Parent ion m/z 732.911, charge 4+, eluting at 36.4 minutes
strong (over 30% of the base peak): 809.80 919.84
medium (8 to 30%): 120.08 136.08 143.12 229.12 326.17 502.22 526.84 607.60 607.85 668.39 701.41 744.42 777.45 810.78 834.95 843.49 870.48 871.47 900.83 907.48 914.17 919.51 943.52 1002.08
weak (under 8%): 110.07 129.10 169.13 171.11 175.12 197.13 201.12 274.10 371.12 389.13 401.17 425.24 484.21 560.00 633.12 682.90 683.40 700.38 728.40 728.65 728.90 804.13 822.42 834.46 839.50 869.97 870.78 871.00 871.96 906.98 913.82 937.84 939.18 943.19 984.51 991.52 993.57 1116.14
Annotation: y1 at 175.12, y9^2 at 526.84, y15^2 at 839.50, y15^3 at 560.00, y18^2 at 1002.08, y18^3 at 668.39, y19^3 at 701.41, y20^2 at 1116.14, y20^3 at 744.42, y21^3 at 777.45, y22^3 at 809.80, y23^3 at 843.49, y25^3 at 900.83, y26^3 at 939.18, b2 at 229.12, b4 at 401.17, b5 at 502.22, y18-NH3^2 at 993.57, b5-H2O at 484.21, a2 at 201.12, precursor-H2O^4 at 728.40, precursor-NH3^4 at 728.65, PV-CO internal at 169.13, PV internal at 197.13, GDT internal at 274.10, PVE internal at 326.17, DGDT internal at 389.13, PVEV internal at 425.24, precursor-NH3^4+i at 728.90
Suggested sequence: LDGDTPVEVPLDTVRPGDLLLVRPGER
Match probability: 0.90
Modified residues: none; Elemental formula: C128H214N36O42; Share of listed intensity explained: 53%; Bonds covered: 11 of 26; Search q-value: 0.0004; Protein match: P-type Zn(2+) transporter (DVU_2800, Q727Q5); Residues: 136-162; Species: Nitratidesulfovibrio vulgaris; Order taken from the database: G3-D4, P10-D12, T13-D18, L19-E26

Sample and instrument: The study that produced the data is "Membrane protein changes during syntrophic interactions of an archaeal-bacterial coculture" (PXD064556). The study covers Nitratidesulfovibrio vulgaris str. Hildenborough and Methanococcus maripaludis S2. The sample: material: whole cells; medium: CCMA medium, anaerobic, 37 °C; time: stationary phase. The proteins were cleaved with trypsin. Mass spectrometer Orbitrap Exploris 480, fragmentation HCD.